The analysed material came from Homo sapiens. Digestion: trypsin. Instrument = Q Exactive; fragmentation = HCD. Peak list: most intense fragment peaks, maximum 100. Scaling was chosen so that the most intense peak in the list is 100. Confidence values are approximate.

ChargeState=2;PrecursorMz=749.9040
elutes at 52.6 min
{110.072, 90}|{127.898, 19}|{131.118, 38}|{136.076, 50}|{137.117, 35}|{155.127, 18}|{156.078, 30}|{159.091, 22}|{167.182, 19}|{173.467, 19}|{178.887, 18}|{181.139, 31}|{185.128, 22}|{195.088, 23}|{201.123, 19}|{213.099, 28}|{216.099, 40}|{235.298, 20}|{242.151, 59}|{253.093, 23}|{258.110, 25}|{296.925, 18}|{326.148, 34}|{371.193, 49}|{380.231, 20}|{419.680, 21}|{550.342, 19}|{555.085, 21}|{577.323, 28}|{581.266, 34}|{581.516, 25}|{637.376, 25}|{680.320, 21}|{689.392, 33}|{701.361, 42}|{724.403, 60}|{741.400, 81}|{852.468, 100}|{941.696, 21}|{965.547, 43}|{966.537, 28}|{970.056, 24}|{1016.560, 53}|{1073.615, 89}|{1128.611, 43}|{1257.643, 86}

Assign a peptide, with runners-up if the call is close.
* IQEYLQSSGLAQR[Label:13C(6)] [confident]

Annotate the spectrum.
136.076 Y immonium
181.139 y1
185.128 int(LA)
216.099 int(QS)
242.151 b2
258.110 int(QE)
371.193 b3
380.231 y3
550.342 y5
637.376 y6
724.403 y7
741.400 p-NH3++
852.468 y8
965.547 y9
1128.611 y10
1257.643 y11